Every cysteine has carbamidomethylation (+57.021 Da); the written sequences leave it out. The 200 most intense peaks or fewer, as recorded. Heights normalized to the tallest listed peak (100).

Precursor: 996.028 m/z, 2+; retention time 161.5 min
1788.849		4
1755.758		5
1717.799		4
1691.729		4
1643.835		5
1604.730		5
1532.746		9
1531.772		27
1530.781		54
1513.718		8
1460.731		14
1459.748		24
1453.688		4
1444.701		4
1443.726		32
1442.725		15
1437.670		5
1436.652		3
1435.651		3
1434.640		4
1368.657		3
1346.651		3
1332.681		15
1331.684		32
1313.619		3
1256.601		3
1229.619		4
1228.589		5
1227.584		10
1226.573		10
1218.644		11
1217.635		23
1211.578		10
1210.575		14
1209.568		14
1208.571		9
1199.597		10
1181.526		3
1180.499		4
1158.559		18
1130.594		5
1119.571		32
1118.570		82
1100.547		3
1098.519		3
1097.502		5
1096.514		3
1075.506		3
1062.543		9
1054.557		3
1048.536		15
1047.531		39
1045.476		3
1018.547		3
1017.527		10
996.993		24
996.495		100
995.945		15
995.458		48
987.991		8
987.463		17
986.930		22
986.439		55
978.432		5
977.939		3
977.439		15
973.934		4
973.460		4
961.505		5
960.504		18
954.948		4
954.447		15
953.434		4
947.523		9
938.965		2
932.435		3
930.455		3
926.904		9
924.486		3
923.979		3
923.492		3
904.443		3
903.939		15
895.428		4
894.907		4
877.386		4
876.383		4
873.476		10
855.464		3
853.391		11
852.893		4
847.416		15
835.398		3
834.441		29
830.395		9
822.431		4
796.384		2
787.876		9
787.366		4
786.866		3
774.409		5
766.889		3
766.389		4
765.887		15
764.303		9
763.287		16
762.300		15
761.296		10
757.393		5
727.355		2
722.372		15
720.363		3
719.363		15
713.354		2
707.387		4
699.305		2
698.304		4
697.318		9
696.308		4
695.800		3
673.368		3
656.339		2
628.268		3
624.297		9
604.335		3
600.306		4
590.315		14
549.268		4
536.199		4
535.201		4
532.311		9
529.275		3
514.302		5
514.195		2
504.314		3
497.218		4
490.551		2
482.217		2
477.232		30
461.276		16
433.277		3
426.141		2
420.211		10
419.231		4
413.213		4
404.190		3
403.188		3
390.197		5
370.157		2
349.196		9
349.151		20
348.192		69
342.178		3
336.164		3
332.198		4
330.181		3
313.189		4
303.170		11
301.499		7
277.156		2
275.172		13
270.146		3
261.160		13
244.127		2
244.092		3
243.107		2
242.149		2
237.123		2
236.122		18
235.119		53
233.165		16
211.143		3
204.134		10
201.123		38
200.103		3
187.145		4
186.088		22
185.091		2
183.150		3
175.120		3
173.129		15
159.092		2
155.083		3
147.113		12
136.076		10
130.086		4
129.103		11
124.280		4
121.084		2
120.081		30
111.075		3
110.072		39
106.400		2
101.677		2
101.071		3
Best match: SIFIAQNVASLQELGGSEK
Est. probability: 0.99
Modifications: none | Formula: C87H143N23O30 | Monoisotopic mass: 1990.0371 Da | Intensity explained: 42% | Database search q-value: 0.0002 | Protein match: Ubiquitin protein ligase E3 component n-recognin 4 (UBR4, A0A8V0ZKZ2) | Protein positions: 220-238 | Taxon: Gallus gallus | Order not fixed by the main ion series: S1-I2, G16-E18
Peak identities: imm Q = 101.071 | imm F = 120.081 | imm F+i = 121.084 | y1-18 = 129.103 | y1-17 = 130.086 | y1 = 147.113 | a2 = 173.129 | int(AQ) = 200.103 | b2 = 201.123 | int(IF-28) = 233.165 | int(LQ) = 242.149 | int(QN) = 243.107 | int(IF) = 261.160 | int(IAQ) = 313.189 | b3-18 = 330.181 | int(FIA) = 332.198 | int(QNV) = 342.178 | b3 = 348.192 | b3+i = 349.196 | y4-17 = 403.188 | int(AQNV) = 413.213 | y4 = 420.211 | b4 = 461.276 | y5 = 477.232 | b5-18 = 514.302 | b5 = 532.311 | y6 = 590.315 | y12-18^2 = 600.306 | y7 = 719.363 | y7+i = 720.363 | b7-17 = 757.393 | y15^2 = 765.887 | y15^2+i = 766.389 | y15^2+2i = 766.889 | b7 = 774.409 | y16^2 = 822.431 | y8-17 = 830.395 | y8 = 847.416 | b8-18 = 855.464 | b8 = 873.476 | y9 = 960.504 | y9+i = 961.505 | y10 = 1047.531 | y10+i = 1048.536 | y11-18 = 1100.547 | y11 = 1118.570 | y11+i = 1119.571 | y12 = 1217.635 | y12+i = 1218.644 | y13 = 1331.684 | y13+i = 1332.681 | y14-17 = 1442.725 | y14 = 1459.748 | y15 = 1530.781 | y15+i = 1531.772 | y16 = 1643.835

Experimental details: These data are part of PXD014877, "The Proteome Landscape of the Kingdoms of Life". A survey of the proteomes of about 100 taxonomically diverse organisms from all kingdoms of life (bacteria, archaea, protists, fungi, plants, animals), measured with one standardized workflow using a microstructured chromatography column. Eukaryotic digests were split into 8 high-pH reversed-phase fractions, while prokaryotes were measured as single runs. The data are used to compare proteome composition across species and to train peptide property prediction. Sample details: organism: Gallus gallus; fraction: high-pH fraction 7. The protease used was trypsin. The mass spectrometer used was Q Exactive, with HCD as the fragmentation method.